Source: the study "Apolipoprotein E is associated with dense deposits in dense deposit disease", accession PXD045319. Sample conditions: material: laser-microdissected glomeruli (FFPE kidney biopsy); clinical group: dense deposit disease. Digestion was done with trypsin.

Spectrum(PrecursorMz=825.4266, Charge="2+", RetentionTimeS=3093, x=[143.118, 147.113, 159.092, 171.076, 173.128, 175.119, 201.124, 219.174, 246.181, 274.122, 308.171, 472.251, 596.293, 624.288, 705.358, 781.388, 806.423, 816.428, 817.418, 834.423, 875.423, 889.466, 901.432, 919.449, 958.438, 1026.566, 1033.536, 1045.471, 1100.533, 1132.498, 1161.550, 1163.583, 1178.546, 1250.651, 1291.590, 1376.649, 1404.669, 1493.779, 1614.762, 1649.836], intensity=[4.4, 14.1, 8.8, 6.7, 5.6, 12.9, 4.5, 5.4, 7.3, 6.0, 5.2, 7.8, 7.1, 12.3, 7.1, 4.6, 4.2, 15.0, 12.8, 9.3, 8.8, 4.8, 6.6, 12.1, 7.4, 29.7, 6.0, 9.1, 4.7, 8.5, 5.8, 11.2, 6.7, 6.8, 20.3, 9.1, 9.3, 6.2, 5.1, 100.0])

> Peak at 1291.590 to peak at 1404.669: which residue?
Between the peaks lies a gap of 113.079, matching leucine or isoleucine (L/I), for which the residue mass is 113.084.

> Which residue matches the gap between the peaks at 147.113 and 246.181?
It works out to 99.068, which fits valine (V) (residue mass 99.068).

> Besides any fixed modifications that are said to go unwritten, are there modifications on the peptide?
No modification to report.

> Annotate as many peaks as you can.
147.113 (y1), 246.181 (y2), 816.428 (y7), 1026.566 (y9), 1250.651 (y11), 624.288 (b6), 834.423 (b8), 1291.590 (b12), 1404.669 (b13), 596.293 (a6), 1649.836 (p), 159.092 (immonium W)

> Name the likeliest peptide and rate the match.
{"GVGWSHPLPQCEIVK": "99%"}

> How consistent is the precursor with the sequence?
The calculated m/z equals 825.4271; accordingly, the error equals -0.5 ppm.

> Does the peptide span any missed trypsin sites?
No, none.